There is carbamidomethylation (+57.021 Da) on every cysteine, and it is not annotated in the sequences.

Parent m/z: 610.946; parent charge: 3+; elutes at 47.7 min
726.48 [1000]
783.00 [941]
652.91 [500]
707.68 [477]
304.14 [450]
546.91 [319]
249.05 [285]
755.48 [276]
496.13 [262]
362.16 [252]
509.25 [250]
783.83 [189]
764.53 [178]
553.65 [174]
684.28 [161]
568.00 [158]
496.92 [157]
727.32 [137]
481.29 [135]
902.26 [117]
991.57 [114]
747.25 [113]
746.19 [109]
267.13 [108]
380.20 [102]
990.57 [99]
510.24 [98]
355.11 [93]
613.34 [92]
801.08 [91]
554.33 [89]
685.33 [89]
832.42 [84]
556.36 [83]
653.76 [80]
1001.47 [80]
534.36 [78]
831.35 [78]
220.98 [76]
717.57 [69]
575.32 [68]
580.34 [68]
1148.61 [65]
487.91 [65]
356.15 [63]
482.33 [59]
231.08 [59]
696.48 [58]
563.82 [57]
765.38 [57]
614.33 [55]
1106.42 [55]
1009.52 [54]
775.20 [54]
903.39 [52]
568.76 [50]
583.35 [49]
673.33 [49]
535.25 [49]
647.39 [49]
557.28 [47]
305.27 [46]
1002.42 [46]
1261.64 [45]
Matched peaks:
ion	m/z
y12²⁺	726.48
y13²⁺	783.00
y11²⁺	652.91
y2	304.14
b2-H2O	249.05
b13-H2O²⁺	755.48
y8²⁺	496.13
b3-H2O	362.16
b4-H2O	509.25
b13²⁺	764.53
y9²⁺	553.65
y6	684.28
y14³⁺	568.00
b2	267.13
b3	380.20
b4-H2O iso1	510.24
y5	613.34
y6 iso1	685.33
y4	556.36
y7	831.35
y9	1106.42
Suggested sequence: EHLFVVDCFAGHDER
Est. probability: 0.99
Lower-ranked matches: none close
Mods: only the fixed ones | Chemical formula: C80H115N23O25S | Matched intensity: 58% | Backbone bonds with an ion: 11 of 14 | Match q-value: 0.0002 | Precursor neutral mass: 1829.816 Da | Residues whose order the peaks leave open: H12-D13, E14-R15

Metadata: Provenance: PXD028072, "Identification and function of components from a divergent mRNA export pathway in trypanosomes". The sample was taken from Trypanosoma cruzi Dm28c. Sample details: strain: Dm28c; genotype: wild type. The peptides result from digestion with trypsin. The peptides were measured on LTQ Orbitrap XL ETD. MS2 resolution: low (0.5 m/z tolerance).